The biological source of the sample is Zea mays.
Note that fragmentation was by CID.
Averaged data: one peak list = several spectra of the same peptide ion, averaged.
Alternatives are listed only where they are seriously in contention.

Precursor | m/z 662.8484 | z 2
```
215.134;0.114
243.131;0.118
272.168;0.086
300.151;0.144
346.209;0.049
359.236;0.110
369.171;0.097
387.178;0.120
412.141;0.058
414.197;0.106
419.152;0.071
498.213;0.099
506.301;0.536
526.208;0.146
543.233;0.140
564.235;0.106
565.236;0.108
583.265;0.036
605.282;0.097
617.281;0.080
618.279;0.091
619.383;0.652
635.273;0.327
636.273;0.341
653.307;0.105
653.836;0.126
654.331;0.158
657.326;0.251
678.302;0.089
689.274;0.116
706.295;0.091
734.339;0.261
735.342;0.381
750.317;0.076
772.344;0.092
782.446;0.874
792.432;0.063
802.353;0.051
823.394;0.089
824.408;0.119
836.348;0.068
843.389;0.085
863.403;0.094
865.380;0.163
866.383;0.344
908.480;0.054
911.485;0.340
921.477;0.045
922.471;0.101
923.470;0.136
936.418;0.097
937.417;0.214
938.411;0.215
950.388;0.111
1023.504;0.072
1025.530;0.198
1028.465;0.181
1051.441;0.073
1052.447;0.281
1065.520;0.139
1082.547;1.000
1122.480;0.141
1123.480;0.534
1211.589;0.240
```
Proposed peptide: LEGNEYLFLAR
ID confidence: near certain
Alternative assignments: n/a
Molecular formula: C61H93N15O18
Matched intensity: 47%
Residues the ladder does not order: L9-R11
Fragment ions: 359.236 [y3] | 506.301 [y4] | 619.383 [y5] | 782.446 [y6] | 911.485 [y7] | 1025.530 [y8] | 1082.547 [y9] | 1211.589 [y10] | 243.131 [b2] | 300.151 [b3] | 414.197 [b4] | 543.233 [b5] | 706.295 [b6] | 1065.520 [y9-NH3] | 526.208 [b5-NH3] | 689.274 [b6-NH3] | 802.353 [b7-NH3] | 215.134 [a2] | 678.302 [a6] | 653.836 [prec-H2O²⁺] | 654.331 [prec-NH3²⁺]